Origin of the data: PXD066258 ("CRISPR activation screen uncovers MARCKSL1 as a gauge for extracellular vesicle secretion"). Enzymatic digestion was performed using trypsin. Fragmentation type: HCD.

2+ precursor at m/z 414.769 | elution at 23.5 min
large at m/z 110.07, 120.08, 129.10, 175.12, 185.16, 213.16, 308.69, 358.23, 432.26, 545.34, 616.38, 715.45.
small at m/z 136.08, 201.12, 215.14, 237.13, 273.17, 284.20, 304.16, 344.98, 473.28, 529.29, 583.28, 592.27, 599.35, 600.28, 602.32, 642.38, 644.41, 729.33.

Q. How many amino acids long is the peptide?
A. A total of 7 residues.

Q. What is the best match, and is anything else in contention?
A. {"LVALKER": "firm, 99%"}

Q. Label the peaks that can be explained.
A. 175.12 (y1) | 185.16 (a2) | 213.16 (b2) | 273.17 (y4++) | 284.20 (b3) | 304.16 (y2) | 308.69 (y5++) | 358.23 (y6++) | 432.26 (y3) | 545.34 (y4) | 599.35 (y5-NH3) | 616.38 (y5) | 715.45 (y6)